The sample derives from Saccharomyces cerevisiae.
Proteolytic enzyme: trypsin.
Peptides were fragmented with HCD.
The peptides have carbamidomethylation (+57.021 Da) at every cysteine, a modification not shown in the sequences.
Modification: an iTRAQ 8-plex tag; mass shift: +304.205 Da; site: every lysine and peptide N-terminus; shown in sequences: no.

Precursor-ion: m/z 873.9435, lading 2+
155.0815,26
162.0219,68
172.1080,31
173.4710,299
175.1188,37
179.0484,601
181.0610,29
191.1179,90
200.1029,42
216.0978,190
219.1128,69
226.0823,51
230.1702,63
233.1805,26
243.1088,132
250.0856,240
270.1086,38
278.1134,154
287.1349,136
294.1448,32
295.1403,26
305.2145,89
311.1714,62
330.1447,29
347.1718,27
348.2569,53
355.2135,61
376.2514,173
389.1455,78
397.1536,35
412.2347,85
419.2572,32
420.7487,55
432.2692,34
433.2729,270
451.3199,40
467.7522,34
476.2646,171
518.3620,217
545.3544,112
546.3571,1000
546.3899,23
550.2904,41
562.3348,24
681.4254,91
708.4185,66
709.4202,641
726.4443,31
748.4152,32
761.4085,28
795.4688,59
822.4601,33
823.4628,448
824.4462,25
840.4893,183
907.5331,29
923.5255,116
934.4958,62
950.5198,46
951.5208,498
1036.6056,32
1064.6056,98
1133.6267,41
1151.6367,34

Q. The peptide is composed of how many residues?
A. Its length is 13 residues.

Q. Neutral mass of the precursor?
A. From (m/z − 1.00728) × 2 we get 1745.872 Da.

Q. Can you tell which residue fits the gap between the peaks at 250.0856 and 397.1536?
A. Observed 147.0680, residue mass 147.0684, matched to phenylalanine (F).

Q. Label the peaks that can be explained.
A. y1 +C at 179.0484, y2 +A at 250.0856, y3 +F at 397.1536, b1 +A at 376.2514, b2 +G at 433.2729, b3 +L at 546.3571, b4 +Y at 709.4202, b5 +N at 823.4628, b6 +Q at 951.5208, b7 +I at 1064.6056, b8 +S at 1151.6367, b6-NH3 at 934.4958, b8-H2O at 1133.6267, a1 at 348.2569, a3 at 518.3620, a4 at 681.4254, a5 at 795.4688, a6 at 923.5255, a7 at 1036.6056, int QA-CO at 172.1080, int AF-CO at 191.1179, int QA at 200.1029, int SQ at 216.0978, int AF at 219.1128, int NQ at 243.1088, int YN at 278.1134, int SQA at 287.1349, int QAF at 347.1718, intact tag at 305.2145

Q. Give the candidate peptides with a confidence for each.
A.
1. AGLYNQISQAFAC | 99%

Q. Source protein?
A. GMP synthase [glutamine-hydrolyzing] (GUA1, P38625), residues 438 to 450.

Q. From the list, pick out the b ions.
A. b1, b2, b3, b4, b5, b6, b7 and b8.

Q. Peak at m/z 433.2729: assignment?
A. m/z 433.2729 is b2: the first 2 residues (AG), charge 1+.